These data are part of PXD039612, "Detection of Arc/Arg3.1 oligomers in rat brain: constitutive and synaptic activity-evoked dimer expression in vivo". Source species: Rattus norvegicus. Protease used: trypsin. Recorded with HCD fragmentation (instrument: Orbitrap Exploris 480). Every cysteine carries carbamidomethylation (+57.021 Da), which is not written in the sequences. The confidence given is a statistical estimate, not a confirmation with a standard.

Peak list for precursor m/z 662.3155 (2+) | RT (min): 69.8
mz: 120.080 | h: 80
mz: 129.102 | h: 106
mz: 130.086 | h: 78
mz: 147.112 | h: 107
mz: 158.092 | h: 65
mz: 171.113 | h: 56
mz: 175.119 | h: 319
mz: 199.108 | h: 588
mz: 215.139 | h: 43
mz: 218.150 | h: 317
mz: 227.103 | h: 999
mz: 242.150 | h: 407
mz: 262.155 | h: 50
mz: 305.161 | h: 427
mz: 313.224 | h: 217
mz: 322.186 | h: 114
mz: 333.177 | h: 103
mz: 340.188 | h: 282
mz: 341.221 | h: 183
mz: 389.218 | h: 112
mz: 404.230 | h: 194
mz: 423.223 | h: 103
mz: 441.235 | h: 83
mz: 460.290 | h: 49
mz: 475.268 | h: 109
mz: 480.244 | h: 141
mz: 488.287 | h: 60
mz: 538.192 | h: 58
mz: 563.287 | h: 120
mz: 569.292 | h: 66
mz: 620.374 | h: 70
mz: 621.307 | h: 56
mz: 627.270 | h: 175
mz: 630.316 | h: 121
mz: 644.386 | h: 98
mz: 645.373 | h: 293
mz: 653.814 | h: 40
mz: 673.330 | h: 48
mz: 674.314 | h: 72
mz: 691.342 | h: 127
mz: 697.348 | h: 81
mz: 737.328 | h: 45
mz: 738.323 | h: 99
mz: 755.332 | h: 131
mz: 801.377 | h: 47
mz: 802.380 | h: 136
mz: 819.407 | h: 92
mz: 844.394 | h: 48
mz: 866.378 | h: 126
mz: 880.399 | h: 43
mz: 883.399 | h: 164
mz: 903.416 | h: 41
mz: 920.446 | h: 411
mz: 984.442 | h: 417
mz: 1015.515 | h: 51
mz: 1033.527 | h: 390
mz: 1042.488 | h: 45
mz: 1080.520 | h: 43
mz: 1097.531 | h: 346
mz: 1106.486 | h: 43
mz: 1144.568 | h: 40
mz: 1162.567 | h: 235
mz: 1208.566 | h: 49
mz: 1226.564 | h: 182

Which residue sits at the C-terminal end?
Lysine, symbol K.

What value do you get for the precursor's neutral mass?
It comes to 1322.616 Da, via (m/z − 1.00728) × 2.

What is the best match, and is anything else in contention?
{"PELTQQM[Oxidation]FDAK": 0.99}

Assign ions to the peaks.
120.08 -> immonium F | 129.10 -> y1-H2O | 130.09 -> y1-NH3 | 147.11 -> y1 | 199.11 -> a2 | 215.14 -> internal LT | 218.15 -> y2 | 227.10 -> b2 | 333.18 -> y3 | 340.19 -> b3 | 423.22 -> b4-H2O | 441.24 -> b4 | 480.24 -> y4 | 569.29 -> b5 | 627.27 -> y5 | 630.32 -> precursor-CH4SO++ | 653.81 -> precursor-NH3++ | 691.34 -> y6-CH4SO | 697.35 -> b6 | 737.33 -> y6-H2O | 738.32 -> y6-NH3 | 755.33 -> y6 | 844.39 -> b7 | 866.38 -> y7-NH3 | 883.40 -> y7 | 920.45 -> y8-CH4SO | 984.44 -> y8 | 1033.53 -> y9-CH4SO | 1042.49 -> b9-CH4SO | 1080.52 -> y9-NH3 | 1097.53 -> y9 | 1106.49 -> b9 | 1162.57 -> y10-CH4SO | 1208.57 -> y10-H2O | 1226.56 -> y10

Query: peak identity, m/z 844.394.
The m/z 844.394 peak is b7, meaning the first 7 residues (PELTQQM), charge 1+.